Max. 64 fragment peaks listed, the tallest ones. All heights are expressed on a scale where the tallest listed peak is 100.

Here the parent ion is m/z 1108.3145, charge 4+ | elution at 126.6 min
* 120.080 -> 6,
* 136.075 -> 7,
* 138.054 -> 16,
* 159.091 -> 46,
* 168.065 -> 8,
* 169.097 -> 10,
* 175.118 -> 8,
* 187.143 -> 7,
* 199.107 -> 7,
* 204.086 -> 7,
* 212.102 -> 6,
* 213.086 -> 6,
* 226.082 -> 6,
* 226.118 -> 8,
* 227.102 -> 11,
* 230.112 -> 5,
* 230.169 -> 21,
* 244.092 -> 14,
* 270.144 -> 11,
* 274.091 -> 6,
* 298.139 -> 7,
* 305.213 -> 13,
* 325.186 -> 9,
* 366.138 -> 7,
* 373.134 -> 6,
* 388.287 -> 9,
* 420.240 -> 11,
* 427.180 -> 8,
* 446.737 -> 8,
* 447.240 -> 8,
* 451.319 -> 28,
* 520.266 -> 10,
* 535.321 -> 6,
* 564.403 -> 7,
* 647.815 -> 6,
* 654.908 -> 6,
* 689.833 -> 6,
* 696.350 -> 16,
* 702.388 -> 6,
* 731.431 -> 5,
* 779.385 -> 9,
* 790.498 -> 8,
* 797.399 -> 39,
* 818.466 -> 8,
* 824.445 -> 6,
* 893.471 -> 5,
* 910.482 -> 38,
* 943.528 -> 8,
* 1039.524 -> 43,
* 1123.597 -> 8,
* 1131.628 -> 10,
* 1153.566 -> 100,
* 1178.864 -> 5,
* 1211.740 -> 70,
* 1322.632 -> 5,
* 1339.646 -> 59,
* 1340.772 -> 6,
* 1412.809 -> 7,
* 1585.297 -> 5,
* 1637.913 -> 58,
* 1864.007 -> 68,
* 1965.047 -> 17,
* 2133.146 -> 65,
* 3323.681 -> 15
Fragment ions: y1+ +K(+304.21) (451.319), y2+ +L (564.403), y4+ +PE (790.498), y8+ (1211.740), y9+ +E (1340.772), y12+ +PEA (1637.913), y14+ +PE (1864.007), y15+ +T (1965.047), y17+ +PA (2133.146), b1+ +(+304.21)-D (420.240), b3+ +FE (696.350), b4+ +T (797.399), b5+ +L (910.482), b6+ +E (1039.524), b7+ +N (1153.566), b8+ +W (1339.646), b4-H2O+ (779.385), int(PA) (169.097), int(TP) (199.107), int(QT-H2O) (212.102), int(EN-H2O) (226.082), int(EP) (227.102), int(QT) (230.112), int(EN) (244.092), int(PAT) (270.144), int(EPA) (298.139), int(NEE) (373.134), int(EEPA) (427.180), F immonium (120.080), W immonium (159.091), whole tag (305.213)
Possible peptides:
1. (+304.21)-DFETLENWMLQTLNEEPATPEPEAEPPRAPELK(+304.21)	almost certain
Elemental formula: C185[13C]14H307N43[15N]4O64S | Monoisotopic mass: 4429.2285 Da | Bond coverage: 16 of 32 | Protein match: Thioredoxin domain-containing protein 5 (Txndc5, Q91W90) | Residues: 142-174 | Measured neutral mass: 4429.229 Da
Probable second peptide in the scan: (+304.21)-AQNVTLEAILQNATSDNPVVQLSAVQAAR, charge 3, m/z 1109.27; its peaks: y1+ (175.118), y7+ (702.388), b5+ (818.466), y9+ (943.528), b8+ (1131.628)

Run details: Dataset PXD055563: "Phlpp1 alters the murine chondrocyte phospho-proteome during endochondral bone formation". The sample analysed here came from Mus musculus. Recorded for this sample: material: chondrocytes; extract: total protein (unenriched); fraction: 11. Digested with trypsin. Instrument | Orbitrap Fusion Lumos.